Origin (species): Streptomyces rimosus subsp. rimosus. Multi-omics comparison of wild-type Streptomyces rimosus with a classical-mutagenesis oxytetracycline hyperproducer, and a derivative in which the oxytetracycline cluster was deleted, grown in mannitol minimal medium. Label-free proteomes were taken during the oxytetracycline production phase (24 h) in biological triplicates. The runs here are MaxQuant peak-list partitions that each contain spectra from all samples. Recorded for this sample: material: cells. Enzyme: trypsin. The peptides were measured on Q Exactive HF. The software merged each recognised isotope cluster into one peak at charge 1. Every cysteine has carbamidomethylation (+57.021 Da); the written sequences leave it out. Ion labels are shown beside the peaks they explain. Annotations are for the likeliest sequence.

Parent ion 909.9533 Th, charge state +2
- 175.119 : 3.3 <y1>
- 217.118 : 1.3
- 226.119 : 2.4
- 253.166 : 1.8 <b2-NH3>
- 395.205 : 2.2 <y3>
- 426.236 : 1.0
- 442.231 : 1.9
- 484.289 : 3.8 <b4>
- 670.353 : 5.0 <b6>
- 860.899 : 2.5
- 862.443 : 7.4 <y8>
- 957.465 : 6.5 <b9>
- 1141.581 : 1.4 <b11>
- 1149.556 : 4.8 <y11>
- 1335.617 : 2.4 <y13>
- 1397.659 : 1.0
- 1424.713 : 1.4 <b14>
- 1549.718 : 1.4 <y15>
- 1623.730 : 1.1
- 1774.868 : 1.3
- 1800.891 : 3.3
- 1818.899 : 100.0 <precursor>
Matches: {"LRVDADTADALGPEGYR": "90%"}
Mods: none
Error: +0.7 ppm
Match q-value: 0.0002
Protein match: beta-N-acetylhexosaminidase (exo I2, A0ABY3Z5X8)
Taxon: Streptomyces rimosus
Observed mass: 1817.892 Da
Stretches of unproven order: L1-R2, V3-D4, A5-D6, T7-D9, A10-L11, G12-E14, G15-Y16